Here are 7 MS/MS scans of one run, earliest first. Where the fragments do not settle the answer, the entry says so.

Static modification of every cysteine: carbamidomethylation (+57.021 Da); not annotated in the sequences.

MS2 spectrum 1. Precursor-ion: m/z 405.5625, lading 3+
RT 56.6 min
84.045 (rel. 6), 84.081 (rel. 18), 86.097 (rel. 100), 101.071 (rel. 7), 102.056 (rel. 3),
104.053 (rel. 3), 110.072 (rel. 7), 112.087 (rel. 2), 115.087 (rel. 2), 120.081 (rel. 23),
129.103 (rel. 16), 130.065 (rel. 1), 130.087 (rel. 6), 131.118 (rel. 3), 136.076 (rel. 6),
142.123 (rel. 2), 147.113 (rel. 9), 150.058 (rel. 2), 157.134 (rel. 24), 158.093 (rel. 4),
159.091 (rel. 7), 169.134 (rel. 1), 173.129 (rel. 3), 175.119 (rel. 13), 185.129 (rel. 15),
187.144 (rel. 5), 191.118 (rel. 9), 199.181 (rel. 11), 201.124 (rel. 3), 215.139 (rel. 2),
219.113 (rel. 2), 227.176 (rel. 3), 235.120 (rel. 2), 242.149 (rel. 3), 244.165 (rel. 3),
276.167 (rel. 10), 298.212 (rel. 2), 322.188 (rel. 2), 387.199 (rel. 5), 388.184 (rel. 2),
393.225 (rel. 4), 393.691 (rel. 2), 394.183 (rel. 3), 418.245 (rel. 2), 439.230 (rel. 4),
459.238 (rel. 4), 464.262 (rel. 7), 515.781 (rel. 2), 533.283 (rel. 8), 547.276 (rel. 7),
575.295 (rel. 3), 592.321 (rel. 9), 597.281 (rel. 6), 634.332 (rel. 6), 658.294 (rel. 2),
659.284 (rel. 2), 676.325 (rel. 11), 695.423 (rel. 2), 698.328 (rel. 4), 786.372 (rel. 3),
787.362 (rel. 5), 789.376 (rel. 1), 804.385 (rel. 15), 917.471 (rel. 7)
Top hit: LALLQEERDK
Confidence: 99%
Next best: none in contention
Modified residues: none | Species: Homo sapiens
Fragment assignments:
m/z 84.045: Imm-E-18
m/z 84.081: Imm-K-17
m/z 86.097: Imm-L/I
m/z 101.071: Imm-Q
m/z 102.056: Imm-E
m/z 112.087: Imm-R-17
m/z 129.103: y1-18
m/z 130.087: y1-17
m/z 147.113: y1
m/z 157.134: a2
m/z 185.129: b2
m/z 199.181: internal LL-28
m/z 227.176: internal LL
m/z 242.149: internal LQ
m/z 298.212: b3
m/z 393.691: y6-18^2+
m/z 394.183: y6-17^2+
m/z 418.245: y3
m/z 459.238: y7^2+
m/z 515.781: y8^2+
m/z 676.325: y5
m/z 786.372: y6-18
m/z 787.362: y6-17
m/z 804.385: y6
m/z 917.471: y7

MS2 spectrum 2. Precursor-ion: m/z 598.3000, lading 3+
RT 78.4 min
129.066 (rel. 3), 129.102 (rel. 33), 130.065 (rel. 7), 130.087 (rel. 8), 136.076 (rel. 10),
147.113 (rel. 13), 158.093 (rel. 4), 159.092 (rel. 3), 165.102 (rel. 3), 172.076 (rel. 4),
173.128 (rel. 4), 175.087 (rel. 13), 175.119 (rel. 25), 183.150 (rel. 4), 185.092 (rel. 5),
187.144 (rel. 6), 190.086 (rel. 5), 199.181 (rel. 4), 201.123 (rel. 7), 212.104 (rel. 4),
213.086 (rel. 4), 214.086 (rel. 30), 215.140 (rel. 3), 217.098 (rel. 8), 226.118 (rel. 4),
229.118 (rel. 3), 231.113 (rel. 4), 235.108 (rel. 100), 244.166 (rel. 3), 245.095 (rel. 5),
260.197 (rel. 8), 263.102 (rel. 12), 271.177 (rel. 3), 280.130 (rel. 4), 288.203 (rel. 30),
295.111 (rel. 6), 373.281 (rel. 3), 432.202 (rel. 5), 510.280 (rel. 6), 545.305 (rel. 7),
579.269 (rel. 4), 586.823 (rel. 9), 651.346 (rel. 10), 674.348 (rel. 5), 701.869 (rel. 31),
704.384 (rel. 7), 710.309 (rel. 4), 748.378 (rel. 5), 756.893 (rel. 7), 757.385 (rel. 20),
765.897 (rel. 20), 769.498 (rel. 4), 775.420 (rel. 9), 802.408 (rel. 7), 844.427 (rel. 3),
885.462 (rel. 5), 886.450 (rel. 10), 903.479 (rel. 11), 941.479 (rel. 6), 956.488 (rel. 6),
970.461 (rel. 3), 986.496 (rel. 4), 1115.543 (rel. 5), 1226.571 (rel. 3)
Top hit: DFQTETIRQEQELR
Confidence: 99%
Next best: none in contention
Modified residues: none | Species: Homo sapiens
Fragment assignments:
m/z 158.093: y1-17
m/z 175.119: y1
m/z 187.144: internal TI-28
m/z 215.140: internal TI
m/z 235.108: a2
m/z 245.095: b2-18
m/z 263.102: b2
m/z 271.177: y2-17
m/z 288.203: y2
m/z 545.305: y4
m/z 586.823: y9^2+
m/z 651.346: y10^2+
m/z 674.348: y5
m/z 701.869: y11^2+
m/z 756.893: y12-18^2+
m/z 757.385: y12-17^2+
m/z 765.897: y12^2+
m/z 802.408: y6
m/z 941.479: y7-17

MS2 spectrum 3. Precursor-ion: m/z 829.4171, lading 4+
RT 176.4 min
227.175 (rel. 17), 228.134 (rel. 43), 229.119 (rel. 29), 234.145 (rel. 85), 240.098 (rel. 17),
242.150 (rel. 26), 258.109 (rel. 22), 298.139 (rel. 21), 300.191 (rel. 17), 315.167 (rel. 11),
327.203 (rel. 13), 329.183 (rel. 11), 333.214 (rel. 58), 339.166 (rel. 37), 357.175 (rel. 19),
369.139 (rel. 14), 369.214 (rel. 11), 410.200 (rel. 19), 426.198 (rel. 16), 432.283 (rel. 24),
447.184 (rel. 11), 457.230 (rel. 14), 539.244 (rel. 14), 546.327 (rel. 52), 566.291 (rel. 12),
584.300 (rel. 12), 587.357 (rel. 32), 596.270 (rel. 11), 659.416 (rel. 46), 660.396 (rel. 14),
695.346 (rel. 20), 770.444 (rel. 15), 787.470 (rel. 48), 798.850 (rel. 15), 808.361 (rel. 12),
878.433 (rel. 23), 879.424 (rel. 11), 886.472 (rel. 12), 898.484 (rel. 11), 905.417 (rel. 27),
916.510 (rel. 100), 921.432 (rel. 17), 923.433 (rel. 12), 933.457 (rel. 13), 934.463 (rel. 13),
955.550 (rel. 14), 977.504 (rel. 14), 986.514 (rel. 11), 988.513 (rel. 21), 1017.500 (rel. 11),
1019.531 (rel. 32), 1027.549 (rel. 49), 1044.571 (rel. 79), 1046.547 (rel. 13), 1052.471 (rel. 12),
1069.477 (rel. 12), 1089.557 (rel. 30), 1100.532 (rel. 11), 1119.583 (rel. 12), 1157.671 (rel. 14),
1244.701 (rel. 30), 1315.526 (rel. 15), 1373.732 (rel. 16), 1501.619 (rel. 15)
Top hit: LVSSSNAMENASHQASVQVESLQEQLNVVSK isolated at M+1
Confidence: 90%
Next best: none in contention
Modified residues: none | Species: Homo sapiens
Fragment assignments:
m/z 228.134: internal VQ
m/z 229.119: internal VE
m/z 234.145: y2
m/z 240.098: internal QE-18
m/z 242.150: internal LQ
m/z 258.109: internal QE
m/z 300.191: b3
m/z 315.167: internal SVQ
m/z 327.203: internal VQV
m/z 329.183: internal SLQ
m/z 333.214: y3
m/z 369.214: b4-18
m/z 432.283: y4
m/z 546.327: y5
m/z 659.416: y6
m/z 770.444: y7-17
m/z 787.470: y7
m/z 798.850: b16-18^2+
m/z 916.510: y8
m/z 921.432: b18^2+
m/z 1027.549: y9-17
m/z 1044.571: y9
m/z 1157.671: y10
m/z 1244.701: y11
m/z 1373.732: y12

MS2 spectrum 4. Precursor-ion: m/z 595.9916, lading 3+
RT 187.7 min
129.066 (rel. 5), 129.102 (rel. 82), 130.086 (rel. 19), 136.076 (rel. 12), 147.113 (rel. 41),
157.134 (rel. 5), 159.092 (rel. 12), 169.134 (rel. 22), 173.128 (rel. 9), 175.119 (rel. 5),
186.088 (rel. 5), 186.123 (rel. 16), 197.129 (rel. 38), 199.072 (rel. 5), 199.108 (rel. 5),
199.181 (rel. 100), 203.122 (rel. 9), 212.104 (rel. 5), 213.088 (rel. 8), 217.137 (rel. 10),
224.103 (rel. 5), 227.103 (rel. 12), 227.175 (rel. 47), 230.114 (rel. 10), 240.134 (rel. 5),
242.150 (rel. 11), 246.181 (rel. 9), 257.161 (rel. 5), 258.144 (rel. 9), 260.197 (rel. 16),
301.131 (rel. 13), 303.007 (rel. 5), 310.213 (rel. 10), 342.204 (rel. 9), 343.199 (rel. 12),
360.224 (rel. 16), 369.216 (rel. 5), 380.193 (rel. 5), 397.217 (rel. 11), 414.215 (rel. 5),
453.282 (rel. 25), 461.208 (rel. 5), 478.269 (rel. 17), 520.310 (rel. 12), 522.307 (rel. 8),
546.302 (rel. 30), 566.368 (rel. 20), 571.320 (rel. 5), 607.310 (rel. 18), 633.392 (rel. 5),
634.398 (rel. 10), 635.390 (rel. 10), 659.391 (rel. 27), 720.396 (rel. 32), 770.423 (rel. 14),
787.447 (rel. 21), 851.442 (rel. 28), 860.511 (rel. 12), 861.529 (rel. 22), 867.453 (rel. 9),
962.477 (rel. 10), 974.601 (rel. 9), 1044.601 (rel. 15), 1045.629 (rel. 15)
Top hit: ILLGSEQ[+0.9840]GSLQLWNVK
Confidence: 80%
Next best: ILLGSEQGSLQLWNVK isolated at M+1 - 5%
Species: Homo sapiens
Fragment assignments (best match):
m/z 129.102: y1-18
m/z 130.086: y1-17
m/z 147.113: y1
m/z 159.092: Imm-W
m/z 199.181: a2
m/z 227.175: b2
m/z 240.134: internal LGS-18
m/z 246.181: y2
m/z 258.144: internal LGS
m/z 343.199: y3-17
m/z 360.224: y3
m/z 414.215: internal LWN
m/z 546.302: y4
m/z 659.391: y5
m/z 770.423: y6-17
m/z 787.447: y6

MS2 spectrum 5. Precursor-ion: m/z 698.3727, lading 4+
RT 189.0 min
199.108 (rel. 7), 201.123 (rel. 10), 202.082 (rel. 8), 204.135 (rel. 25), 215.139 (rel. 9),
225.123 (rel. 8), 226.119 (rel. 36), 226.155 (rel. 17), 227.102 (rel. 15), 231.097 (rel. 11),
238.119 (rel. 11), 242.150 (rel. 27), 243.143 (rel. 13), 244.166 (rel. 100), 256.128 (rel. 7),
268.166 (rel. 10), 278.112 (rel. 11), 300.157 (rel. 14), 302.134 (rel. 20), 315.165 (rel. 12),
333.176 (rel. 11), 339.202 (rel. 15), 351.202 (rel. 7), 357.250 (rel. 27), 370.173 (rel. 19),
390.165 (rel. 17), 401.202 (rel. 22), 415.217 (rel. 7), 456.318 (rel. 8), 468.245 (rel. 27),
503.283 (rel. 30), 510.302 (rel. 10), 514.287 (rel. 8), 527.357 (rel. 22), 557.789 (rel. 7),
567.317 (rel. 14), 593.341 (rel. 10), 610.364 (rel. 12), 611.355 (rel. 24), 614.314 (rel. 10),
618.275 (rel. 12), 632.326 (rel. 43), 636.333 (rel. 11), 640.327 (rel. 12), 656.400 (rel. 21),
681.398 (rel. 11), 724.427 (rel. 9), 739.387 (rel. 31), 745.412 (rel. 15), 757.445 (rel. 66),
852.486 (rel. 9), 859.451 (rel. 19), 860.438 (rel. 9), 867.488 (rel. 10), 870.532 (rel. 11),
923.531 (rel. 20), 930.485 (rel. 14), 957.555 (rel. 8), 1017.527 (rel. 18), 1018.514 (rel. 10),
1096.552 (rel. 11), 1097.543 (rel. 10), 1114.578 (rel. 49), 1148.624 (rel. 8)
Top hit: GGKPGLTIQAPQLEVSVPSANIEGLEGK isolated at M+1
Confidence: 65%
Next best: GGKPGLTIQAPQ[+0.9840]LEVSVPSANIEGLEGK - 25%
Species: Homo sapiens
Fragment assignments (best match):
m/z 204.135: y2
m/z 226.119: b3-17
m/z 238.119: internal PSA-18
m/z 243.143: b3
m/z 256.128: internal PSA
m/z 268.166: internal PGL
m/z 300.157: internal IEG
m/z 315.165: y3-18
m/z 333.176: y3
m/z 339.202: internal PQL
m/z 370.173: internal PSAN
m/z 415.217: internal EVSV
m/z 468.245: internal PQLE
m/z 503.283: y5
m/z 510.302: b6
m/z 557.789: y11^2+
m/z 567.317: internal PQLEV
m/z 593.341: b7-18
m/z 611.355: b7
m/z 614.314: y6-18
m/z 632.326: y6
m/z 724.427: b8
m/z 745.412: y7
m/z 852.486: b9
m/z 859.451: y8
m/z 923.531: b10
m/z 930.485: y9
m/z 1017.527: y10
m/z 1096.552: y11-18
m/z 1097.543: y11-17
m/z 1114.578: y11
m/z 1148.624: b12
Likely also present: IQFHNVKPEYLDAYNSLTEAVLPK (4+), giving b2 242.150, y2 244.166, y3 357.250, y4 456.318, y5 527.357, y6 656.400, b6 739.387, y7 757.445, b7 867.488, y8 870.532, y9 957.555

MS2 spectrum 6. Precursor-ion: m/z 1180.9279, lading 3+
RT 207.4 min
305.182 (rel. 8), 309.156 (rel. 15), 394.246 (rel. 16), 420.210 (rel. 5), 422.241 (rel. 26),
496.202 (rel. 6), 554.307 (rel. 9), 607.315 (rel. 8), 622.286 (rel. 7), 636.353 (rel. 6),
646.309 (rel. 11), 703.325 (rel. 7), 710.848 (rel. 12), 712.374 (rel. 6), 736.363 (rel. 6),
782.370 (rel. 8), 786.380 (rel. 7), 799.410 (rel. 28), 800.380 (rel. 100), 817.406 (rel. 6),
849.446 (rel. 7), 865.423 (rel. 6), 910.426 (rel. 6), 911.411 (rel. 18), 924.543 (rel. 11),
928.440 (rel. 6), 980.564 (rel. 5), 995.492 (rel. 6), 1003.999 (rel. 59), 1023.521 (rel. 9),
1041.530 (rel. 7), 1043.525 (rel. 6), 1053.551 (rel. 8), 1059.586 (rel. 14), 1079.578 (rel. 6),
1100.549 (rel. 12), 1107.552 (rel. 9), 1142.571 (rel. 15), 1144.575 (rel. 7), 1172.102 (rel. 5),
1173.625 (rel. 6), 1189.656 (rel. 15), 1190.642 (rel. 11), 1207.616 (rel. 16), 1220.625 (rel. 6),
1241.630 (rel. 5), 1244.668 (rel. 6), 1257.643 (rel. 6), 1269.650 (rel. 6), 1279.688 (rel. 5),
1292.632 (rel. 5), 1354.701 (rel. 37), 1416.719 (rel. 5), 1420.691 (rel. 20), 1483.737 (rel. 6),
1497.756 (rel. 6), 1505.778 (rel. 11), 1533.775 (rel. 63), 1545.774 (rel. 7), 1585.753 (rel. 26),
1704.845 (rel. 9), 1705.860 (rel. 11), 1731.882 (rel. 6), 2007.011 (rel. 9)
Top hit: KLGEHAYPFTFEIPPNLPCSVTLQPGPEDTGK isolated at M+1
Confidence: 90%
Next best: none in contention
Modified residues: only the fixed ones | Species: Homo sapiens
Fragment assignments:
m/z 305.182: y3
m/z 309.156: internal PPN
m/z 420.210: y4
m/z 422.241: internal IPPN
m/z 496.202: internal PGPED
m/z 622.286: internal PFTFE
m/z 636.353: b6
m/z 646.309: y6
m/z 703.325: y7
m/z 710.848: b12^2+
m/z 799.410: b7
m/z 800.380: y8
m/z 910.426: y9-18
m/z 911.411: y9-17
m/z 928.440: y9
m/z 995.492: y19-17^2+
m/z 1003.999: y19^2+
m/z 1023.521: y10-18
m/z 1041.530: y10
m/z 1043.525: b9
m/z 1142.571: y11
m/z 1144.575: b10
m/z 1241.630: y12
m/z 1420.691: b12
m/z 1505.778: a13
m/z 1533.775: b13
m/z 1585.753: y15
m/z 2007.011: y19

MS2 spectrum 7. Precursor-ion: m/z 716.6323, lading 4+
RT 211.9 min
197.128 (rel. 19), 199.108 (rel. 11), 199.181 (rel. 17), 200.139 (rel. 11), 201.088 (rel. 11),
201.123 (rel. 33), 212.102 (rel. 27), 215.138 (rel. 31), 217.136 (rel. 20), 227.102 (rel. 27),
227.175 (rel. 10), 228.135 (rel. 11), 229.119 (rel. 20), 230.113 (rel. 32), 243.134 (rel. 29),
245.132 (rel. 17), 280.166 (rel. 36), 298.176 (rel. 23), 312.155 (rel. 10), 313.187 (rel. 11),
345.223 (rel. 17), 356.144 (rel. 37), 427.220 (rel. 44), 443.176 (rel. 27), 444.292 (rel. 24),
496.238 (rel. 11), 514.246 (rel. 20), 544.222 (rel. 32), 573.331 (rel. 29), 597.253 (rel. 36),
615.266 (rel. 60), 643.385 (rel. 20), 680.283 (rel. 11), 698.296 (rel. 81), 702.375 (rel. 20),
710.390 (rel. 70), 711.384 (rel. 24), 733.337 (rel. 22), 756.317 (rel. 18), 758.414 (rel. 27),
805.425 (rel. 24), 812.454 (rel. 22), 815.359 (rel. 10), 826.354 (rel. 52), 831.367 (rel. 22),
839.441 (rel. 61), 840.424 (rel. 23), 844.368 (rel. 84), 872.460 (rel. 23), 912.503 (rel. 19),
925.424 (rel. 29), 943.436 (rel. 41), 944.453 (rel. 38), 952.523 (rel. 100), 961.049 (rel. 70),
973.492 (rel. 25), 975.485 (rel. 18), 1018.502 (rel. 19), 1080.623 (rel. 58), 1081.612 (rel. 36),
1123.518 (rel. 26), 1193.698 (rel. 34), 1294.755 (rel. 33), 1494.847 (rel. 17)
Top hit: SPEETATQVPSLESLTLKLEHEVVAR
Confidence: 98%
Next best: none in contention
Modified residues: none | Species: Homo sapiens
Fragment assignments:
m/z 197.128: internal VP
m/z 199.108: internal PE-28
m/z 200.139: internal QV-28
m/z 201.123: internal SL
m/z 212.102: internal TQ-18
m/z 215.138: internal LT
m/z 227.102: internal PE
m/z 228.135: internal QV
m/z 229.119: internal EV
m/z 230.113: internal TQ
m/z 243.134: internal LE
m/z 280.166: internal PSL-18
m/z 298.176: internal PSL
m/z 345.223: y3
m/z 356.144: internal PEE
m/z 427.220: internal PSLE
m/z 443.176: b4
m/z 444.292: y4
m/z 514.246: internal PSLES
m/z 544.222: b5
m/z 573.331: y5
m/z 597.253: b6-18
m/z 615.266: b6
m/z 698.296: b7-18
m/z 710.390: y6
m/z 812.454: y14^2+
m/z 826.354: b8-18
m/z 839.441: y7
m/z 840.424: b23^3+
m/z 844.368: b8
m/z 912.503: y16^2+
m/z 925.424: b9-18
m/z 943.436: b9
m/z 952.523: y8
m/z 961.049: y17^2+
m/z 1080.623: y9
m/z 1193.698: y10
m/z 1294.755: y11
m/z 1494.847: y13

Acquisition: Organism of origin: Homo sapiens. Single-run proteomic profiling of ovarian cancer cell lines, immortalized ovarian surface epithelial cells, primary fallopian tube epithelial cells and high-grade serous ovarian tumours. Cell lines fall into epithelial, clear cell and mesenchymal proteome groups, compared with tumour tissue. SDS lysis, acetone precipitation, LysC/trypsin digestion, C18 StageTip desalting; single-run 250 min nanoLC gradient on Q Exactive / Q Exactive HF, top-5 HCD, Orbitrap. Sample details: material: cell line; strain: OVCAR5. The peptides come from proteins digested with trypsin. Fragmentation technique: HCD.